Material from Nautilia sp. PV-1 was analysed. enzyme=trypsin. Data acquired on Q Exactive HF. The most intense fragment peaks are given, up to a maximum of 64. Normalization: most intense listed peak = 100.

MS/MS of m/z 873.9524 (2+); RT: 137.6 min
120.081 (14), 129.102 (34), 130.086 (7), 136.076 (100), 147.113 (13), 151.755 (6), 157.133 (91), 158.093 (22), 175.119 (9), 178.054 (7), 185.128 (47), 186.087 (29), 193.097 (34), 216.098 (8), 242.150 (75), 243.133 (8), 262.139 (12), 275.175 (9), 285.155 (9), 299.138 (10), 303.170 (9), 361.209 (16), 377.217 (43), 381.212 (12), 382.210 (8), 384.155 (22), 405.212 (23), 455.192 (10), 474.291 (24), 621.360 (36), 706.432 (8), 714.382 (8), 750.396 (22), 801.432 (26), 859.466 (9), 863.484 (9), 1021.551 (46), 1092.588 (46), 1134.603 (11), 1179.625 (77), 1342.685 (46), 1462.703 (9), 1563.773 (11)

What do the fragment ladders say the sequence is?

Neutral mass 1745.890 Da (precursor m/z 873.9524, 2+).

y-ion series, C-terminus onward, starting at 19.018 (water plus a proton):
y1 147.113: +128.095 = K
y2 262.139: +115.026 = D
y3 361.209: +99.070 = V
y4 474.291: +113.082 = L/I
y5 621.360: +147.069 = F
y6 750.396: +129.036 = E
y7 863.484: +113.088 = L/I
y9 1021.551: +158.067 = a gap that may be A + S, or G + T (this step gives no order)
y10 1092.588: +71.037 = A
y11 1179.625: +87.037 = S
y12 1342.685: +163.060 = Y
Step from the final y ion to the whole peptide (MH+): 404.21 = an unread stretch

b series, N-terminal end first, starting from the mass of a proton (1.007):
b2 185.128: +184.121 = a gap that may be A + L/I (this step gives no order)
b3 242.150: +57.022 = G
b4 405.212: +163.062 = Y

Together the steps give <gap 184.121>GYYSA<gap 158.067>LEFLVDK, with each open stretch written as its mass. L is written for L/I.

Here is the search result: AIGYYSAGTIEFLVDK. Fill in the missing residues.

AI accounts for the 184.121 gap (calc. 184.121).
GT accounts for the 158.067 gap (calc. 158.069).
Whole peptide: calculated 1745.888 Da, measured 1745.890.

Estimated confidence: almost certain
Fragment ions: 120.081 F immonium | 129.102 y1-H2O | 130.086 y1-NH3 | 136.076 Y immonium | 147.113 y1 | 157.133 a2 | 185.128 b2 | 216.098 internal SAG | 242.150 b3 | 243.133 internal IE | 262.139 y2 | 361.209 y3 | 377.217 a4 | 384.155 internal GYY | 405.212 b4 | 474.291 y4 | 621.360 y5 | 750.396 y6 | 863.484 y7 | 1021.551 y9 | 1092.588 y10 | 1179.625 y11 | 1342.685 y12